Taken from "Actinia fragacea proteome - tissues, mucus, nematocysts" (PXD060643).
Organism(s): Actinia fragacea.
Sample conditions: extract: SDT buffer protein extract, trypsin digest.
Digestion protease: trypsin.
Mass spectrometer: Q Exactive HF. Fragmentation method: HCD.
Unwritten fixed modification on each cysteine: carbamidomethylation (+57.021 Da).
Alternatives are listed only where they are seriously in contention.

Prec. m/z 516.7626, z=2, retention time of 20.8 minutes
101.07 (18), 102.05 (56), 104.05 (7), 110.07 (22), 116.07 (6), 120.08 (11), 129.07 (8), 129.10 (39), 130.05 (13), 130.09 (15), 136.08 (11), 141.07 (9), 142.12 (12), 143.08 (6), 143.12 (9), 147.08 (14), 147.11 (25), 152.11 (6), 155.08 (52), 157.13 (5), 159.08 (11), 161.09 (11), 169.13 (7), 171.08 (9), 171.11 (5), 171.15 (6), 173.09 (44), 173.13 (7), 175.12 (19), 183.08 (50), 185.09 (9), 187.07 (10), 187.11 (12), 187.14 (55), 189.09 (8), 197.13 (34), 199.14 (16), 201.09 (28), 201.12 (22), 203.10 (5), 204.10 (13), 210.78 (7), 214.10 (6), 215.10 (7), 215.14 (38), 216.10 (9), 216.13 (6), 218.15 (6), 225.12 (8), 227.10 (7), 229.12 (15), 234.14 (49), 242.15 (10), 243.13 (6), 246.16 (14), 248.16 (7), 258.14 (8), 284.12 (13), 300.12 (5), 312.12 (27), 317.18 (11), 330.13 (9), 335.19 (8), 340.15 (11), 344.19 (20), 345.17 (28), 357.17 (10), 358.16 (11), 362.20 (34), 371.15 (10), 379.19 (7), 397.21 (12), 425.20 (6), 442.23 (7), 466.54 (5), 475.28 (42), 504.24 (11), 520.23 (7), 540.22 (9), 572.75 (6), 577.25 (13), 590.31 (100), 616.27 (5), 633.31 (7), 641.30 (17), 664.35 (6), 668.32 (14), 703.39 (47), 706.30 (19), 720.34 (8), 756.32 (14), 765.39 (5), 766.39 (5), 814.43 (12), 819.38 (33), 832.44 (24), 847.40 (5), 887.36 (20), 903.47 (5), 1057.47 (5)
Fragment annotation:
  101.07 imm(Q)
  102.05 a1+
  129.10 y1-H2O+
  130.09 y1-NH3+
  147.11 y1+
  173.09 a2+
  183.08 b2-H2O+
  201.09 b2+
  216.13 y2-H2O+
  234.14 y2+
  312.12 b3-H2O+
  330.13 b3+
  340.15 internal EID-H2O
  344.19 y3-H2O+
  345.17 y3-NH3+
  357.17 internal DIQ
  358.16 internal EID
  362.20 y3+
  425.20 b4-H2O+
  475.28 y4+
  540.22 b5-H2O+
  590.31 y5+
  703.39 y6+
  814.43 y7-H2O+
  832.44 y7+
  903.47 y8+
Proposed sequence: EAEIDIQSK (prob. 0.99)
Modified residues: none | Formula: C43H73N11O18 | Error: -2.8 ppm | Share of listed intensity explained: 45% | Backbone bonds with an ion: 8 of 8 | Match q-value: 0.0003 | Protein match: Major antigen-like (LOC116302485, A0A6P8ILG1) | Location: 2521-2529 | Neutral mass: 1031.511 Da | Peptide ends: one end was not made by the enzyme | Stretches of unproven order: none